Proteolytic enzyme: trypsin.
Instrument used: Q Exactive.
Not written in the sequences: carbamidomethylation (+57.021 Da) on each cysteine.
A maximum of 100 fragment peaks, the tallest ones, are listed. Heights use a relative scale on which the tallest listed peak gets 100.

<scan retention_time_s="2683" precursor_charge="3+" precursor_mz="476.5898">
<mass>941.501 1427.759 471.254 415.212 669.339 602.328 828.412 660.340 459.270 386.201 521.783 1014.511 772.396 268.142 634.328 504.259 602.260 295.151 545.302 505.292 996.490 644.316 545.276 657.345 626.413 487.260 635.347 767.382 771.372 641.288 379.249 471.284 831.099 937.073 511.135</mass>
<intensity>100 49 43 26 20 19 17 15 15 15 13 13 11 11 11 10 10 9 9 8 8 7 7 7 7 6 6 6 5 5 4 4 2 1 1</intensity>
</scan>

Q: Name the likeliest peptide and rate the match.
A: (-17.03)-QLYVLGHEAMKR, 99%

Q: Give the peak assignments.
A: y6++ at 386.20, y8++ at 471.25, b4+ at 487.26, y4+ at 505.29, y10++ at 602.33, y5+ at 634.33, y7+ at 828.41, y8+ at 941.50, precursor+ at 1427.76

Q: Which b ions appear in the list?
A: b4.

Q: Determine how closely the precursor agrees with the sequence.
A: The calculated m/z comes out at 476.5870, for an error of +5.9 ppm.

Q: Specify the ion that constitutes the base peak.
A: m/z 941.501 is due to y8+, that is, the last 8 residues (LGHEAMKR), charge 1+.